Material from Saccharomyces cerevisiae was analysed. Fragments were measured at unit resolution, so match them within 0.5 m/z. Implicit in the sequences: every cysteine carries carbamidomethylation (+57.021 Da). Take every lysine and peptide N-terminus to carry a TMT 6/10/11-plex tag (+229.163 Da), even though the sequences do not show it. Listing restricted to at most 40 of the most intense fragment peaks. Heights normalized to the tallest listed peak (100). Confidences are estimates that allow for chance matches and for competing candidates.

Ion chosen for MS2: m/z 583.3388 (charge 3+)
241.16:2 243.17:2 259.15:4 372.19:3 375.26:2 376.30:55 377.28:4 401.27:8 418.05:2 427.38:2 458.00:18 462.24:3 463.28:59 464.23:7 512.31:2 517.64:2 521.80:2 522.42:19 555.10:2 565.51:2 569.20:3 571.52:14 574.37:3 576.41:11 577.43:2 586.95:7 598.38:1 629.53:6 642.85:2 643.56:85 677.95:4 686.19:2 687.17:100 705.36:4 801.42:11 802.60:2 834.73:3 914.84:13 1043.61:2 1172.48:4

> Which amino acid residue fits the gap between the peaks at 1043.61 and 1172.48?
A residue mass of 129.04, that of glutamate (E), matches the observed gap of 128.87.

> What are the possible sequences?
VACQLLEEISK
Conf.: 99%

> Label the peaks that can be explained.
b10++ = 687.17 | b9++ = 643.56 | y2 = 463.28 | y1 = 376.30 | b7++ = 522.42 | b6++ = 458.00 | b5 = 801.42 | y3 = 576.41 | b5++ = 401.27 | b8++ = 586.95 | y2 M+1 = 464.23 | b10-H2O++ = 677.95 | y1 M+1 = 377.28 | y4 = 705.36 | b8 = 1172.48 | a2 = 372.19 | y7-H2O++ = 521.80 | b7 = 1043.61 | b5 M+1 = 802.60

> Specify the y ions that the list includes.
y1, y2, y3 and y4.

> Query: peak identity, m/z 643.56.
Peak at m/z 643.56, assigned b9++: the first 9 residues (VACQLLEEI), charge 2+.

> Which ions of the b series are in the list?
b5, b6, b7, b8, b9 and b10.